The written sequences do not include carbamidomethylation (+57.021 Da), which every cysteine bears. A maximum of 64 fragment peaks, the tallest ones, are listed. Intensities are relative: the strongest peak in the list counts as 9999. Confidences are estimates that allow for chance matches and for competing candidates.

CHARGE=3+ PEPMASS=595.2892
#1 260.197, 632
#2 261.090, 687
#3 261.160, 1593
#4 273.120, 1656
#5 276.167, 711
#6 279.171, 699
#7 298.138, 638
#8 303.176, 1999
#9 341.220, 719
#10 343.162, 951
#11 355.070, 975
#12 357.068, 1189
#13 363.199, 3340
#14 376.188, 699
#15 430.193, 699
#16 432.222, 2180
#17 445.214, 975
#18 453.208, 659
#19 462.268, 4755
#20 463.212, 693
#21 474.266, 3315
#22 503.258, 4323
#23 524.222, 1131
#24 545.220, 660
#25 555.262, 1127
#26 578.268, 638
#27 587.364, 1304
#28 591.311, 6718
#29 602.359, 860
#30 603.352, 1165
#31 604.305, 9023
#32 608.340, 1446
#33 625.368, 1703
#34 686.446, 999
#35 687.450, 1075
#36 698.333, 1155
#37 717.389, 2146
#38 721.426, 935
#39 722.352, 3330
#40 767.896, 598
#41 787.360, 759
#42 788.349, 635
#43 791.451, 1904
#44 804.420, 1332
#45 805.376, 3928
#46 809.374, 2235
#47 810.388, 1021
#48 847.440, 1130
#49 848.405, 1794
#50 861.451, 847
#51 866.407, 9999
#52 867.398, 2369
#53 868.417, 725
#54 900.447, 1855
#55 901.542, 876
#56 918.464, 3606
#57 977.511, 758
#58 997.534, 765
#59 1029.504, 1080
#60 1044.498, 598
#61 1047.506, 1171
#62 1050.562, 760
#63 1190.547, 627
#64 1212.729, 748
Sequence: IFDSLNDLGSMEVSTR [0.99]
Modified residues: none | Chemical formula: C75H122N20O28S | Theoretical neutral mass: 1782.8458 Da | Precursor error: -0.0 ppm | Cleavages seen: 9 of 15 | Protein: Pyruvate carboxylase (pyc, Q1D5L2) | Residues: 652-667 | Species: Myxococcus xanthus | Observed mass: 1782.846 Da
Matched peaks: {"866.407": "y8", "591.311": "y5", "462.268": "y4", "805.376": "b7", "918.464": "b8", "363.199": "y3", "722.352": "y6", "900.447": "b8-H2O", "261.160": "b2", "445.214": "b4-H2O", "343.162": "int. LND", "787.360": "b7-H2O", "276.167": "y2", "430.193": "int. DSLN", "376.188": "b3", "261.090": "int. ME", "788.349": "b7-NH3", "1190.547": "y11-H2O", "1044.498": "b10-H2O"}
Probably co-isolated: LNLQGVLEGGSLTAEQR, 3+, precursor 595.65. Ions: y2 303.176, b3 341.220, y3 432.222, y4 503.258, y5 604.305, b6 625.368, y6 717.389, y7 804.420, y10 1047.506

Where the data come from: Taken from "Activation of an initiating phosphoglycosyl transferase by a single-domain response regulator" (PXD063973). The sample comes from Myxococcus xanthus DK 1622. Sample details: strain: DK1622 background; material: cells. Digested with trypsin. Run on Orbitrap Exploris 480, fragmented with HCD.